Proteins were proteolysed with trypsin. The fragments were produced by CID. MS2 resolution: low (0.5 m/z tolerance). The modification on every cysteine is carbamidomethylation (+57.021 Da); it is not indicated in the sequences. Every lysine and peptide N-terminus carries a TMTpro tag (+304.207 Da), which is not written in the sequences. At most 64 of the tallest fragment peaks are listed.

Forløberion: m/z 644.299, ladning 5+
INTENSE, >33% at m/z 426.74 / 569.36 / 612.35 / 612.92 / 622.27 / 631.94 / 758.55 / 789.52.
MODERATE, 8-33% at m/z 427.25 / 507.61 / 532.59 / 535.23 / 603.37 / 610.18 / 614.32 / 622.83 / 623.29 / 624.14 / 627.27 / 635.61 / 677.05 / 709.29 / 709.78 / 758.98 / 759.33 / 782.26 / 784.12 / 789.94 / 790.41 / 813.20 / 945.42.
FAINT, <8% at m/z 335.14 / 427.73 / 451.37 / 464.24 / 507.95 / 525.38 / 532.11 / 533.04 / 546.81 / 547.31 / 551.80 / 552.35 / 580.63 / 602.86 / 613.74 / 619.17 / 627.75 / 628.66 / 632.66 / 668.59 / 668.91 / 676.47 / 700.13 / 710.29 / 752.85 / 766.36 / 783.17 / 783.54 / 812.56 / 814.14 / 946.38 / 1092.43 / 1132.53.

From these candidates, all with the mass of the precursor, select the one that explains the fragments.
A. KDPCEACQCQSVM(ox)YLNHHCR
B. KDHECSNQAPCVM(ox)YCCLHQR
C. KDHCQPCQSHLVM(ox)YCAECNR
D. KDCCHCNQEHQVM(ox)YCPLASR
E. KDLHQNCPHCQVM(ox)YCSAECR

Choice E (KDLHQNCPHCQVM(ox)YCSAECR). Matching b and y ions: 4 for A, 6 for B, 4 for C, 4 for D and 17 for E.

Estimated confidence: confident
Marked peaks: 335.14 y2 | 426.74 b2(2+) | 464.24 y3 | 535.23 y4 | 546.81 y8(2+) | 551.80 b4(2+) | 622.27 y5 | 758.55 b13(3+) | 782.26 y6 | 783.17 y6 13C | 789.52 y18(3+) | 945.42 y7 | 946.38 y7 13C | 1092.43 y8